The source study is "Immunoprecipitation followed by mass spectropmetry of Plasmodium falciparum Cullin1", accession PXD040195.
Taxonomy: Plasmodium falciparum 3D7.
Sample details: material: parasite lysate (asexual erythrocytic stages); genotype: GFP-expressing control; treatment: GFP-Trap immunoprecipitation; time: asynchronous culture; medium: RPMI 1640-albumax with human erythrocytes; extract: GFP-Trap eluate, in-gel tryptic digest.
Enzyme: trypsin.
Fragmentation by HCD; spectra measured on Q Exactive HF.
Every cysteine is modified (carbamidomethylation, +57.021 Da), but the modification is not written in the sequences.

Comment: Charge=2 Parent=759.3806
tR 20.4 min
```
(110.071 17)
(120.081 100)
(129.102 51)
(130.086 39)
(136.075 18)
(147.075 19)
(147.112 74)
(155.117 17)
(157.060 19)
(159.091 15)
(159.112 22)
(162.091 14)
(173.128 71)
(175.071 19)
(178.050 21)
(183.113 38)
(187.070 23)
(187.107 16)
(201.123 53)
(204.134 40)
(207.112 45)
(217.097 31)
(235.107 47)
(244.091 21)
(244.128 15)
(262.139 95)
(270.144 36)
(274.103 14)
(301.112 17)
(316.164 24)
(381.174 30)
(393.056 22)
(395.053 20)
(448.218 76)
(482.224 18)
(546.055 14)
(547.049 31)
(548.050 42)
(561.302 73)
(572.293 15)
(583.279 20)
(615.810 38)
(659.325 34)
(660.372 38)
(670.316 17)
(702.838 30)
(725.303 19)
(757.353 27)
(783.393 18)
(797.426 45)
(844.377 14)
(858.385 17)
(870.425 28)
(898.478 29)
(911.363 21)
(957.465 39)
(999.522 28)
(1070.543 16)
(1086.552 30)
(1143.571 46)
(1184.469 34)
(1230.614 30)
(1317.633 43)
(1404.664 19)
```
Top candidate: LSSSGSTTHVLWDK
Estimated probability: 99%
Calculated mass: 1516.7522 Da; Share of listed intensity explained: 59%; Backbone bonds with an ion: 13 of 13; Precursor neutral mass: 1516.747 Da; Order not fixed by the main ion series: none
Peak annotations: {"imm. H": 110.07, "y1-H2O": 129.10, "y1-NH3": 130.09, "SS-CO internal": 147.08, "y1": 147.11, "SS-H2O internal": 157.06, "imm. W": 159.09, "a2": 173.13, "SS internal": 175.07, "b2-H2O": 183.11, "b2": 201.12, "y2-H2O": 244.13, "y2": 262.14, "b3-H2O": 270.14, "y3": 448.22, "y4": 561.30, "y10^2+": 572.29, "y11^2+": 615.81, "y12^2+": 659.33, "y5": 660.37, "y13^2+": 702.84, "y6": 797.43, "b9": 858.39, "y7": 898.48, "b10": 957.47, "y8": 999.52, "b11": 1070.54, "y9": 1086.55, "y10": 1143.57, "y11": 1230.61, "y12": 1317.63, "y13": 1404.66}